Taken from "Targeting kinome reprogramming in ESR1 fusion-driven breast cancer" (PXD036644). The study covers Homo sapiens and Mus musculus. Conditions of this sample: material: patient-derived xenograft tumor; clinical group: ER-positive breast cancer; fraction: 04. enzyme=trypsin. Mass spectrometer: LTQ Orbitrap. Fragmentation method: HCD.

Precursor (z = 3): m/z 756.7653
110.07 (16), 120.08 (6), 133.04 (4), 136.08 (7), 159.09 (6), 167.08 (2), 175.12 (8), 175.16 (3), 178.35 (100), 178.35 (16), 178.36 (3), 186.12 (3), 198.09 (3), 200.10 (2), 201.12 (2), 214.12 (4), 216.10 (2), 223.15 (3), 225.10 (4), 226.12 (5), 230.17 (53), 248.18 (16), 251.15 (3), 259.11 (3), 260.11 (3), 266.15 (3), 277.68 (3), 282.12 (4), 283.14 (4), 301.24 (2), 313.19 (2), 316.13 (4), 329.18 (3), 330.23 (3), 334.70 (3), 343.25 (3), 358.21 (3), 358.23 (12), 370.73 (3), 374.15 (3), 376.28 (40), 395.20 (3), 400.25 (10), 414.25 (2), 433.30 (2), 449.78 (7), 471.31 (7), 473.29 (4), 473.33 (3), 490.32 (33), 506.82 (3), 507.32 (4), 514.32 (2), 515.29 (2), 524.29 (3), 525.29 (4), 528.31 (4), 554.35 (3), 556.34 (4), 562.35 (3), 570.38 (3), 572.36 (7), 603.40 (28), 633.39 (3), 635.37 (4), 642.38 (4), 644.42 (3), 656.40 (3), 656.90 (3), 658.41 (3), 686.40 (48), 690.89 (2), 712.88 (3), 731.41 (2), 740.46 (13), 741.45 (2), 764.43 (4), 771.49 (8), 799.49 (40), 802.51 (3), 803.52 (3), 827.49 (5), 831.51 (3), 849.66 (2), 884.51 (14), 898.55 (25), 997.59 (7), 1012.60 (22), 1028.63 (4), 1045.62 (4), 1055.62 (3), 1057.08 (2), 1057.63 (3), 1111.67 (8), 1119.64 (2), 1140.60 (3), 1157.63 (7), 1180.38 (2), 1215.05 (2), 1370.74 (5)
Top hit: [TMT6plex]-QLTNLVNVC[Carbamidomethyl]LGSHINK[TMT6plex]
Chance of being right: 99%
Modified residues: a TMT 6/10/11-plex tag on the N-terminus, carbamidomethylation on C9 and a TMT 6/10/11-plex tag on K16; Calculated monoisotopic mass: 2267.2826 Da; Error: -3.7 ppm; Matched intensity: 59%; Stretches of unproven order: none
Explained peaks: 110.07 immonium H, 133.04 immonium C(cam), 186.12 int. VN-CO, 198.09 int. TN-H2O, 214.12 int. VN, 216.10 int. TN, 223.15 int. HI-CO, 225.10 int. SH, 230.17 tag ion, 251.15 int. HI, 260.11 int. VC[Carbamidomethyl], 282.12 int. GSH, 313.19 int. VNV, 329.18 int. LTN, 330.23 a1, 358.23 b1, 370.73 y4(2+), 374.15 int. NVC[Carbamidomethyl], 376.28 y1, 395.20 int. LGSH, 414.25 y5(2+), 471.31 b2, 473.29 y2-NH3, 490.32 y2, 554.35 b3-H2O, 572.36 b3, 603.40 y3, 658.41 a4, 686.40 b4, 740.46 y4, 771.49 a5, 799.49 b5, 827.49 y5, 884.51 y6, 898.55 b6, 997.59 y7, 1012.60 b7, 1111.67 b8, 1140.60 y8-NH3, 1157.63 y8, 1370.74 y10